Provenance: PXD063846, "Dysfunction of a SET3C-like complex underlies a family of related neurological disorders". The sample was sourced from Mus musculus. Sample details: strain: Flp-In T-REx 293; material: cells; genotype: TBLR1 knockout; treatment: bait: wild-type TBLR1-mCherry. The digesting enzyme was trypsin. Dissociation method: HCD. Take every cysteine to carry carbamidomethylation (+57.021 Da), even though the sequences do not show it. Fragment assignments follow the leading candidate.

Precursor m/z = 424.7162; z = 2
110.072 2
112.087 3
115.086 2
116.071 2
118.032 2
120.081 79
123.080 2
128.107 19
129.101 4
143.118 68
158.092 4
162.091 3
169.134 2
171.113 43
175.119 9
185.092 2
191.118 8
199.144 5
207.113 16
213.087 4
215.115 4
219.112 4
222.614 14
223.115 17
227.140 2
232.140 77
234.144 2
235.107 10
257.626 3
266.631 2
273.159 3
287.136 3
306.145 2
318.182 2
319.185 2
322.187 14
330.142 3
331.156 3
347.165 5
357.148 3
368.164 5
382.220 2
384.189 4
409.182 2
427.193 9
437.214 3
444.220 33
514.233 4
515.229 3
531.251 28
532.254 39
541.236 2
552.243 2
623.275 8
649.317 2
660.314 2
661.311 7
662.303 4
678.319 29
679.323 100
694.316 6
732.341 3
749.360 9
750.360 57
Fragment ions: immonium R-NH3 112.087; immonium F 120.081; a2 143.118; y1-NH3 158.092; b2 171.113; y1 175.119; int. SP 185.092; int. AF-CO 191.118; int. FS-CO 207.113; int. PD 213.087; y2-NH3 215.115; int. AF 219.112; y4^2 222.614; y2 232.140; int. FS 235.107; int. AFS 306.145; b3 318.182; y3-NH3 330.142; y3 347.165; y4-NH3 427.193; y4 444.220; y5 531.251; y6-H2O 660.314; y6 678.319; y7 749.360
Ranking:
1) VAFSPDGR	99%
Modifications: none | Formula: C37H57N11O12 | Monoisotopic mass: 847.4188 Da | Mass error: -1.1 ppm | Bond coverage: 7 of 7 | Protein match: F-box-like/WD repeat-containing protein TBL1XR1 (Tbl1xr1, Q8BHJ5) | Residues: 448-455 | Protein's organism: Mus musculus | Measured neutral mass: 847.418 Da | Specificity: one end was not made by the enzyme | Residues whose order the peaks leave open: none